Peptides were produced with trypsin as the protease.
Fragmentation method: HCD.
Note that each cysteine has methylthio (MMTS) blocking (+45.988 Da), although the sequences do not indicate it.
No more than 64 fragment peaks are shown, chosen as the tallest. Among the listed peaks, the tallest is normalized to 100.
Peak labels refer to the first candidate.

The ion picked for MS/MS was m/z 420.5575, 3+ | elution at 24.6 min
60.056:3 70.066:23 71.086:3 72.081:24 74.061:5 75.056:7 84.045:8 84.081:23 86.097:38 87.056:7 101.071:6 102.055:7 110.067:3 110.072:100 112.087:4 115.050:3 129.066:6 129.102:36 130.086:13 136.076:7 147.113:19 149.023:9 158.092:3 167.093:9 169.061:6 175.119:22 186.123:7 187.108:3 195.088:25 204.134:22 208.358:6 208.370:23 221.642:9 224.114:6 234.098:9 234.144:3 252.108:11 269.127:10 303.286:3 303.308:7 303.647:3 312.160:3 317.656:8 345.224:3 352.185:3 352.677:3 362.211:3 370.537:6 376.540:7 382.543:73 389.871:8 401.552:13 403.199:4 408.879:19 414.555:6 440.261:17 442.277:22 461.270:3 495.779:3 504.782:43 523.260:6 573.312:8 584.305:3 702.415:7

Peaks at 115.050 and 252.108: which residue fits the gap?
A residue mass of 137.059, that of histidine (H), matches the observed gap of 137.058.

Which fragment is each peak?
175.119 is y1+; 345.224 is y3+; 442.277 is y4+; 221.642 is y4++; 362.211 is y7++; 440.261 is y8++; 504.782 is y9++; 573.312 is y10++; 382.543 is y10+++; 401.552 is y11+++; 115.050 is b2+; 252.108 is b3+; 269.127 is b5++; 317.656 is b6++; 158.092 is y1-NH3+; 495.779 is y9-H2O++; 234.098 is b3-H2O+; 87.056 is a2+; 224.114 is a3+; 414.555 is p-H2O+++; 167.093 is int GH-CO; 195.088 is int GH; 70.066 is imm P; 84.045 is imm E-H2O; 86.097 is imm L/I; 102.055 is imm E; 110.072 is imm H; 112.087 is imm R-NH3

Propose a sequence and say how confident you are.
1. GGHERPPSPGLR 0.99